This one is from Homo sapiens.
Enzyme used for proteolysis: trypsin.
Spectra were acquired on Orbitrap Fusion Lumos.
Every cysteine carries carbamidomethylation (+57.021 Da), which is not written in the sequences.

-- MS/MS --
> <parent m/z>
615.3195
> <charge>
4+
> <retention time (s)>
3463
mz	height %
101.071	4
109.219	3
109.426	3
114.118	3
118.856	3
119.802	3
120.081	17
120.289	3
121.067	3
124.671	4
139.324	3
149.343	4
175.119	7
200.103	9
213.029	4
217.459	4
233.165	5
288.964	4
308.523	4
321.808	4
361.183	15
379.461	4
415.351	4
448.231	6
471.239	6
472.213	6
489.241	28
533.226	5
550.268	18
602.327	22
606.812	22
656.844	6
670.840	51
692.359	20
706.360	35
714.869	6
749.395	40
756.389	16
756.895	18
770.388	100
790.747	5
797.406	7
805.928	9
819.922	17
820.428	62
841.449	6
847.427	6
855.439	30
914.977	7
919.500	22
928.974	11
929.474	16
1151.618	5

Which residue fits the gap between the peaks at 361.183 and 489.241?
The difference is 128.058, which corresponds to glutamine (Q), residue mass 128.059.

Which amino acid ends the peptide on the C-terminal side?
Arginine, symbol R.

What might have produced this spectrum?
ARWEAERAELQAQVAFLQGER
Assignment confidence: very strong, 99%

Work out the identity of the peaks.
ion	m/z
immonium Q	101.071
immonium F	120.081
y1	175.119
internal-QA	200.103
y3	361.183
b12 3+	471.239
y4-NH3	472.213
y4	489.241
b9 2+	550.268
y5	602.327
b10 2+	606.812
b11 2+	670.840
b12 2+	706.360
y6	749.395
b13 2+	770.388
b14 2+	819.922
y7	820.428
b15 2+	855.439
y8	919.500
b16 2+	928.974
b16 2+ M+1	929.474

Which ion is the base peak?
The annotation at m/z 770.388 is b13 2+, which stands for the first 13 residues (ARWEAERAELQAQ), charge 2+.

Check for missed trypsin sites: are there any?
2, namely after R2 and R7.

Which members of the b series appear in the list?
b9, b10, b11, b12, b13, b14, b15 and b16.

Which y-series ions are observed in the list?
y1, y3, y4, y5, y6, y7 and y8.